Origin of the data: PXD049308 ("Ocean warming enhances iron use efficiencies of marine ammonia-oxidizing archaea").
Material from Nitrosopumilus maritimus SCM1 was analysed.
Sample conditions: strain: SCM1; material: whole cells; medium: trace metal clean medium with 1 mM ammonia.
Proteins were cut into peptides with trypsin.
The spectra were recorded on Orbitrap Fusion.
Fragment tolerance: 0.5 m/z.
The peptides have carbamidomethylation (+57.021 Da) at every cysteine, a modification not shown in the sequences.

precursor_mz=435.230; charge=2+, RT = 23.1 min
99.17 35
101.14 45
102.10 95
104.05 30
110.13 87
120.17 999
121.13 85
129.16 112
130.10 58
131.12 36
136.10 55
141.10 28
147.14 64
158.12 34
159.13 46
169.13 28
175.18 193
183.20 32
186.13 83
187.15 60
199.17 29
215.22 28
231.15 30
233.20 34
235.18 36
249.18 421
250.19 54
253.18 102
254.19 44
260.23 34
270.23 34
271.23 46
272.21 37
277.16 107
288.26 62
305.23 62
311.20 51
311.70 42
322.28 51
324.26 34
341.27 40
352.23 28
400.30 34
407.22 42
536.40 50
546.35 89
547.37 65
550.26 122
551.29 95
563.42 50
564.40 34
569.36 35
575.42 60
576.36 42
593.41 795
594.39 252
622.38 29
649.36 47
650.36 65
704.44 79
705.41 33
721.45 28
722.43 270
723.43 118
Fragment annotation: 175.18 = y(1)+, 322.28 = y(2)+, 536.40 = y(4)+, 593.41 = y(5)+, 722.43 = y(6)+, 277.16 = b(2)+, 158.12 = y(1)-NH3+, 305.23 = y(2)-NH3+, 575.42 = y(5)-H2O+, 704.44 = y(6)-H2O+, 249.18 = a(2)+, 594.39 = y(5)+ iso1, 723.43 = y(6)+ iso1
Hits: {"FEGTLFR": "99%"}
Modified residues: none
Calculated mass: 868.4443 Da
Protein match: Isopentenyl phosphate kinase (Nmar_0314, A9A426)
Position in protein: 239-245
Order not fixed by the main ion series: T4-L5